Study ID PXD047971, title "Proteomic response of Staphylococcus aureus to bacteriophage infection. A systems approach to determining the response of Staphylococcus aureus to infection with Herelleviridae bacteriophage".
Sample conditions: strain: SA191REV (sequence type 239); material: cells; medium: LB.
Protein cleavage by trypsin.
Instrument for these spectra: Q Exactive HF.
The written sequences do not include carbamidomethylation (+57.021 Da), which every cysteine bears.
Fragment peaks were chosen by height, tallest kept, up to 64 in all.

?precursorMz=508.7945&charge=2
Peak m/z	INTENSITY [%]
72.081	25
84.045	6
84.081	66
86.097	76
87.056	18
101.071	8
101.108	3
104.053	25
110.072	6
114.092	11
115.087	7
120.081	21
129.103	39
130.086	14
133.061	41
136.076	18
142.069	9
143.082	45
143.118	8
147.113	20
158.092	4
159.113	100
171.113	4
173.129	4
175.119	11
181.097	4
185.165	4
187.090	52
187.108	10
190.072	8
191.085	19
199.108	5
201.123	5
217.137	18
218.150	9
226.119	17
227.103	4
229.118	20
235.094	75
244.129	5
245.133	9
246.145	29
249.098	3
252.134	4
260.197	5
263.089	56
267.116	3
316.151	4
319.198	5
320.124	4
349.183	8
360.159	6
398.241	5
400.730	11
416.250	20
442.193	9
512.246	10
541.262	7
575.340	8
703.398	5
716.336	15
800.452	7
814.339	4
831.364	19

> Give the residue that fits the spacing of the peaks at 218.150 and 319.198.
gap=101.048; residue=threonine (T); residue mass=101.048

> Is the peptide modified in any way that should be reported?
None to report.

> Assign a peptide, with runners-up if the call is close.
KDIMLPTAK - 99%

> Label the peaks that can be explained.
imm(K-NH3) 84.081
imm(L/I) 86.097
a1 101.108
imm(M) 104.053
y1-H2O 129.103
y1-NH3 130.086
y1 147.113
y2-NH3 201.123
y2 218.150
b2-H2O 226.119
b2-NH3 227.103
b2 244.129
y3 319.198
y4-H2O 398.241
y4 416.250

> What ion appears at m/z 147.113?
m/z 147.113 represents y1, namely the last residue (K), charge 1+.

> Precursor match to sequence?
Theoretical m/z = 508.7941, thus error = +0.8 ppm.